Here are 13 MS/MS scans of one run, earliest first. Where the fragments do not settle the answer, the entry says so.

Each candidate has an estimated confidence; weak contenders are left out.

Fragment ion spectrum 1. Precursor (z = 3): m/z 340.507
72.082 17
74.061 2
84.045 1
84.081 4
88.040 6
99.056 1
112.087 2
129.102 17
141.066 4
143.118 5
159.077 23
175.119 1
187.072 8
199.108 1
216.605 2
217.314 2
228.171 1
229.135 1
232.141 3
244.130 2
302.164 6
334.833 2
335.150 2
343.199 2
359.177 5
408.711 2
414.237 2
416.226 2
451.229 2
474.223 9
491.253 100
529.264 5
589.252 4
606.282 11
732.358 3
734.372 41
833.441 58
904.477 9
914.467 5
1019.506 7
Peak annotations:
y(4) 491.25
y(7) 833.44
y(6) 734.37
a(2) 159.08
imm. V 72.08
y(5) 606.28
y(8) 904.48
y(4)-NH3 474.22
b(2) 187.07
precursor 1019.51
a(1) 88.04
y(8)³⁺ 302.16
y(6)-NH3²⁺ 359.18
b(5) 529.26
imm. K-NH3 84.08
y(5)-NH3 589.25
y(2) 232.14
int KD 244.13
b(4) 414.24
imm. R-NH3 112.09
y(7)-NH3²⁺ 408.71
precursor-NH3³⁺ 334.83
int VKD 343.20
b(4)-NH3²⁺ 199.11
int VK 228.17
y(1) 175.12
Hits: {"DAVKDCRGR": "confident, 99%"}
Modifications: none

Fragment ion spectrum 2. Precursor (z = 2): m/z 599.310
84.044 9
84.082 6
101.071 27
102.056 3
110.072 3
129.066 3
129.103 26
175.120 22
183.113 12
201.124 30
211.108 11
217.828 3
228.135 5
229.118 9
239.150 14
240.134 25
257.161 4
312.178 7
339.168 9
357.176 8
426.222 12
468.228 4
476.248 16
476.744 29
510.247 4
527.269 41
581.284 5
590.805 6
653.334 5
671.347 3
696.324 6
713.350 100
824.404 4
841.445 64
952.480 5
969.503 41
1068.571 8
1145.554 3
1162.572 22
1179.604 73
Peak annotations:
y(5) 713.35
y(6) 841.45
y(7) 969.50
y(4) 527.27
a(2) 201.12
y(7)-NH3²⁺ 476.74
imm. Q 101.07
y(1) 175.12
y(7)-H2O²⁺ 476.25
y(3) 426.22
b(2)-H2O 211.11
b(3)-H2O 339.17
b(2) 229.12
imm. E-H2O 84.04
y(8) 1068.57
b(3) 357.18
y(2) 312.18
y(5)-NH3 696.32
imm. K-NH3 84.08
b(5)-H2O 653.33
y(7)-NH3 952.48
int VQ 228.14
y(4)-NH3 510.25
int QK 257.16
imm. H 110.07
b(5) 671.35
a(1) 102.06
Hits: {"EVQKWTNHR": "confident, 99%"}
Modifications: none

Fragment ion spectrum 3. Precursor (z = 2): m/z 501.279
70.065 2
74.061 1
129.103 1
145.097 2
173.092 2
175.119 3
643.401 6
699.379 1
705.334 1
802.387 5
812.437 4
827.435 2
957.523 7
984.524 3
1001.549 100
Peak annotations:
precursor 1001.55
y(5) 643.40
y(7)-NH3 812.44
y(1) 175.12
b(2) 173.09
b(8) 827.44
a(2) 145.10
a(1) 74.06
b(7) 699.38
Hits: {"TAADRAIQR": "confident, 99%"}
Modifications: none

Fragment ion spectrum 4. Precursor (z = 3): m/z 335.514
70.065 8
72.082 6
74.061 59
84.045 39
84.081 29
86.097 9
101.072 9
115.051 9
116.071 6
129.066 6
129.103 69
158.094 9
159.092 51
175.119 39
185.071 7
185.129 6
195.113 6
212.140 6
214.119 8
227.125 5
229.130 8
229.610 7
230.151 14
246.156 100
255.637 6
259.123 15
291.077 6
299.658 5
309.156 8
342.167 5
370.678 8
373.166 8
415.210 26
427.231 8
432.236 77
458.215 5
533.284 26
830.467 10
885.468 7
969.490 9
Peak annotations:
y(2) 246.16
y(3) 432.24
a(1) 74.06
imm. W 159.09
y(1) 175.12
imm. Q-NH3 84.05
imm. K-NH3 84.08
y(3)-NH3 415.21
y(4) 533.28
b(2) 230.15
int GG 115.05
imm. Q 101.07
y(1)-NH3 158.09
y(2)-NH3 229.13
y(8)-H2O 885.47
b(2)-H2O 212.14
Hits: {"TKGGQTWAR": "probable, 95%"}
Modifications: none

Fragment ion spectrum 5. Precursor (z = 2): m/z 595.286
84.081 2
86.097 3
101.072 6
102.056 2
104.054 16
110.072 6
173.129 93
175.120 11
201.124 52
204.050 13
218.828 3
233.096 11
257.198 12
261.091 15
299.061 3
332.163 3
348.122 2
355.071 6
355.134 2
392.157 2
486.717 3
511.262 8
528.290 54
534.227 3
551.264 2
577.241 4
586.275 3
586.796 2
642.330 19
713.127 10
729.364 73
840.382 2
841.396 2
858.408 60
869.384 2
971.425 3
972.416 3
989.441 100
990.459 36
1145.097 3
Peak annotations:
y(8) 989.44
a(2) 173.13
y(6) 729.36
y(7) 858.41
y(4) 528.29
b(2) 201.12
y(5) 642.33
imm. M 104.05
int ME 261.09
y(1) 175.12
int ME-CO 233.10
y(4)-NH3 511.26
imm. Q 101.07
b(3) 332.16
y(8)-NH3 972.42
y(8)-NH3²⁺ 486.72
y(8)-H2O 971.43
precursor-H2O²⁺ 586.28
y(7)-H2O 840.38
b(8)-H2O 869.38
int MES 348.12
imm. E 102.06
Hits: {"TVMESNPQQR": "confident, 99%"}
Modifications: none

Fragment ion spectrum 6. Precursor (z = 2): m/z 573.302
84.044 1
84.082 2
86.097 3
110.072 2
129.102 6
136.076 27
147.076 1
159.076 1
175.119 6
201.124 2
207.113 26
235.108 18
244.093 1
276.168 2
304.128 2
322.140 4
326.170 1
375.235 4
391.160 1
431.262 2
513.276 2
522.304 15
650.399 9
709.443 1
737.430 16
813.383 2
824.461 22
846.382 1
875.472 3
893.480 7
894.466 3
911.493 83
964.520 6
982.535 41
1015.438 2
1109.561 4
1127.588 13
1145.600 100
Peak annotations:
precursor 1145.60
y(8) 911.49
y(9) 982.54
imm. Y 136.08
a(2) 207.11
y(7) 824.46
b(2) 235.11
y(6) 737.43
y(4) 522.30
y(5) 650.40
y(8)-H2O 893.48
y(1) 175.12
y(9)-H2O 964.52
y(3) 375.24
b(3) 322.14
y(8)-NH3 894.47
y(2) 276.17
int VT 201.12
b(3)-H2O 304.13
imm. K-NH3 84.08
int AS 159.08
b(4)-H2O 391.16
Hits: {"YASSSKFVTR": "confident, 99%"}
Modifications: none

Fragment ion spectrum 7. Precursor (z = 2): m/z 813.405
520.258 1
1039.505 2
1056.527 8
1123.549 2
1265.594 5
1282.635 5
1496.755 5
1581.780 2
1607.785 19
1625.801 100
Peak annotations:
precursor 1625.80
y(9) 1056.53
y(13) 1496.76
y(11)-NH3 1265.59
y(11) 1282.64
y(9)-NH3 1039.51
y(9)-NH3²⁺ 520.26
Hits: {"ETLPEPNSQGQRNR": "possible, 60%"}

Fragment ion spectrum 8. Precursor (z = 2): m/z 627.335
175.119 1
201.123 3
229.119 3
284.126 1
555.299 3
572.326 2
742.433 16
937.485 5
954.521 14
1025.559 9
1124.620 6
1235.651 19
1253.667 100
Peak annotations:
precursor 1253.67
y(7) 742.43
y(9) 954.52
y(10) 1025.56
y(11) 1124.62
y(9)-NH3 937.49
y(5)-NH3 555.30
b(2) 229.12
a(2) 201.12
y(5) 572.33
y(1) 175.12
int APD 284.13
Hits: {"EVAPDAVPRSGR": "confident, 99%"}
Modifications: none

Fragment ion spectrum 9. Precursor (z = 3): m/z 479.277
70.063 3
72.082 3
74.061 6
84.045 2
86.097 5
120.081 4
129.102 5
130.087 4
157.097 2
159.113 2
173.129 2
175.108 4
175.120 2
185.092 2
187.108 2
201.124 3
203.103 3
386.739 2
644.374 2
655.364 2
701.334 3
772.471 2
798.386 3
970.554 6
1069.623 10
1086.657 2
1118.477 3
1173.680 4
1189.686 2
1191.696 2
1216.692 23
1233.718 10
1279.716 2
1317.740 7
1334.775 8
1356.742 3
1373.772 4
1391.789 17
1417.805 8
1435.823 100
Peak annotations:
precursor 1435.82
y(10)-NH3 1216.69
y(10) 1233.72
y(9)-NH3 1069.62
y(11) 1334.78
y(11)-NH3 1317.74
y(8)-NH3 970.55
a(1) 74.06
imm. L/I 86.10
imm. F 120.08
a(2) 175.11
imm. V 72.08
b(2) 203.10
y(1) 175.12
b(2)-H2O 185.09
y(9) 1086.66
imm. Q-NH3 84.05
Hits: {"TTFVQGRRITTR": "probable, 90%"}
Modifications: none

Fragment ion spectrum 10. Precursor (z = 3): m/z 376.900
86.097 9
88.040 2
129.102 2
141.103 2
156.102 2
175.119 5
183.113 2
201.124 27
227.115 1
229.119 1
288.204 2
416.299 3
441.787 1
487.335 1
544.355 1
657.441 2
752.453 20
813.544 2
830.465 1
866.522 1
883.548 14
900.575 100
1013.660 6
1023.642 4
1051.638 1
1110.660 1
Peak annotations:
y(7) 900.58
a(2) 201.12
y(7)-NH3 883.55
imm. L/I 86.10
y(8) 1013.66
y(1) 175.12
y(3) 416.30
y(6) 813.54
y(5) 657.44
a(1) 88.04
y(2) 288.20
y(4) 544.36
y(7)-H2O²⁺ 441.79
b(2) 229.12
Hits: {"DISRIQKIR": "confident, 99%"}
Modifications: none

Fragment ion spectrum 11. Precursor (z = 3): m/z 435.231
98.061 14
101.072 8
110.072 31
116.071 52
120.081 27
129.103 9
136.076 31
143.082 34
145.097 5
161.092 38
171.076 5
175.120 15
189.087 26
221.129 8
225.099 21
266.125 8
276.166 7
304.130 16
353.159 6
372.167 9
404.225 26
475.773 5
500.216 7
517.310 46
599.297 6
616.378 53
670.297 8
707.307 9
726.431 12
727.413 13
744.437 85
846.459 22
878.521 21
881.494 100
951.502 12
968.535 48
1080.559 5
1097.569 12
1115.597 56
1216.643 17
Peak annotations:
y(7) 881.49
y(6) 744.44
y(9) 1115.60
y(5) 616.38
y(8) 968.54
y(4) 517.31
a(2) 161.09
imm. H 110.07
imm. F 120.08
y(3) 404.23
b(2) 189.09
int SH 225.10
y(10) 1216.64
y(1) 175.12
y(6)-NH3 727.41
y(8)-NH3 951.50
y(6)-H2O 726.43
int FSH 372.17
b(6)-H2O 670.30
imm. Q 101.07
int HQ 266.13
y(2) 276.17
int SHQ 353.16
b(2)-H2O 171.08
Hits: {"STFSHQVLQTR": "confident, 99%"}
Modifications: none

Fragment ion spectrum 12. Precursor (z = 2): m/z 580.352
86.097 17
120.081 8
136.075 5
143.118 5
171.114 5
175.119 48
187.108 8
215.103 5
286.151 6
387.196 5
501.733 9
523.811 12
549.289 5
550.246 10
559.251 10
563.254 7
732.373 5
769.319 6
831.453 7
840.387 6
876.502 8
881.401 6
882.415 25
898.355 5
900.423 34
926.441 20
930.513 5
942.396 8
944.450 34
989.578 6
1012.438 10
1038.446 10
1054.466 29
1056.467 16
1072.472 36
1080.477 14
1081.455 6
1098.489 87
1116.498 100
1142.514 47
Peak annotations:
y(1) 175.12
imm. L/I 86.10
imm. F 120.08
y(7) 876.50
y(8) 989.58
y(2)-NH3 286.15
a(2) 143.12
b(2) 171.11
Hits: {"AVINFLAKQR": "probable, 90%"}
Modifications: none

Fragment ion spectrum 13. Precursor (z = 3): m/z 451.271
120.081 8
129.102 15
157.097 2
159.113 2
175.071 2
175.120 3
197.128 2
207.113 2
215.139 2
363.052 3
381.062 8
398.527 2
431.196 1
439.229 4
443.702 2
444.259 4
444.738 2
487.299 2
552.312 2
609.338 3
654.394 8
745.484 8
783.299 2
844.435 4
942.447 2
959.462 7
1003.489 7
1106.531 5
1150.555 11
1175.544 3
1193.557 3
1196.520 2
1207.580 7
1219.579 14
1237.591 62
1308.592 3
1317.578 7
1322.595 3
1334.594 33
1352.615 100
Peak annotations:
y(6) 654.39
y(4) 444.26
y(1) 175.12
b(5)-H2O 552.31
a(2) 215.14
Hits: {"ELVDLKPLPTAR": "probable, 90%"}
Modifications: none

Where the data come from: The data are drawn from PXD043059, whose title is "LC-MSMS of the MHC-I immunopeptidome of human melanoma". The sample derives from Homo sapiens. The sample: extract: MHC class I immunoprecipitated peptides. The analysis was done without digesting the sample with a protease. MS used: orbitrap.